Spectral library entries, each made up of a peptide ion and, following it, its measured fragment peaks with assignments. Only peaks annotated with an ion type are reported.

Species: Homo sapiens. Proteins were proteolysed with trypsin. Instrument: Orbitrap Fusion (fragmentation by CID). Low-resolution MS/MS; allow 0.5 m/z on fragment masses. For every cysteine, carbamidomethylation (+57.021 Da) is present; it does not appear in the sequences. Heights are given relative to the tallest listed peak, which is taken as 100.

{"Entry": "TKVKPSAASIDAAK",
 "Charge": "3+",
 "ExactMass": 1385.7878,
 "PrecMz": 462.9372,
 "peaks": [[200.14,11,"y2-H2O"],[230.13,12,"b2"],[289.15,15,"y3"],[329.20,9,"b3 or y7-H2O²⁺"],[338.26,4,"y7²⁺"],[356.79,7,"b7²⁺"],[392.32,10,"b8²⁺"],[404.26,12,"y4"],[405.39,4,"y4 iso1"],[429.36,11,"a4 or y13³⁺"],[439.39,7,"b4-H2O"],[457.04,39,"parent-H2O³⁺"],[517.36,11,"y5"],[529.86,12,"y11²⁺"],[550.06,27,"b11²⁺"],[570.42,12,"y12-H2O²⁺"],[579.55,100,"y12²⁺"],[604.38,27,"y6"],[605.35,9,"y6 iso1"],[621.05,4,"b13²⁺"],[641.56,4,"b6"],[675.41,10,"y7"],[712.55,7,"b7"],[713.42,4,"b7 iso1"],[746.39,4,"y8"],[930.54,21,"y10"],[931.51,9,"y10 iso1"]]}
Estimated probability: 99%